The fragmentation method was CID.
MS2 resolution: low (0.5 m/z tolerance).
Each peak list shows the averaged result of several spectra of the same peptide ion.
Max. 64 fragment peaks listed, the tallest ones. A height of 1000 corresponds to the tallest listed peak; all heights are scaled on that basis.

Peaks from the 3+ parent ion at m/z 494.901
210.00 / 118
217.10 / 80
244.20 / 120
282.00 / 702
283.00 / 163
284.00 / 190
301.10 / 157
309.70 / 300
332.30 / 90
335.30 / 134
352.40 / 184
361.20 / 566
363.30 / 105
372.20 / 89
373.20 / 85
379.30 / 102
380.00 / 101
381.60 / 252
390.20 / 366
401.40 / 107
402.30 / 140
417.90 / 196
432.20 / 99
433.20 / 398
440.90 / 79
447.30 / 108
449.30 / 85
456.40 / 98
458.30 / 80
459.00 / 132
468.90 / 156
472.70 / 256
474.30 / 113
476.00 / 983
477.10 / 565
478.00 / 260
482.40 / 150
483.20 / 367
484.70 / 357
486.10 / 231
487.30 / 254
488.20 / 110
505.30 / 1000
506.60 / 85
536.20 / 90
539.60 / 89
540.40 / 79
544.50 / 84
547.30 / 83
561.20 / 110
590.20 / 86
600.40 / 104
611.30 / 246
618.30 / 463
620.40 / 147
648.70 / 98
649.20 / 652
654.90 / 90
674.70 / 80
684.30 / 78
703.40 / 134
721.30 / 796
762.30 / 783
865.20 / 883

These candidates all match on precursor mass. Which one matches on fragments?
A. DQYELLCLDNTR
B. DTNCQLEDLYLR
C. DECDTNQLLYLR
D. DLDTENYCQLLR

A fits best. How many b and y ions match? 15 for A, 3 for B, 2 for C and 2 for D.

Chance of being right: 99%
Peak annotations:
m/z 390.20: y(3) +NTR
m/z 505.30: y(4) +D
m/z 618.30: y(5) +L
m/z 309.70: y(5)^2
m/z 721.30: y(6) +C
m/z 361.20: y(6)^2
m/z 417.90: y(7)^2 +L
m/z 474.30: y(8)^2 +L
m/z 620.40: y(10)^2 +YE
m/z 684.30: y(11)^2 +Q
m/z 536.20: b(4)
m/z 649.20: b(5) +L
m/z 762.30: b(6) +L
m/z 381.60: b(6)^2
m/z 865.20: b(7) +C
m/z 433.20: b(7)^2
m/z 547.30: b(9)^2 +LD
m/z 654.90: b(11)^2 +NT
m/z 372.20: y(3)-H2O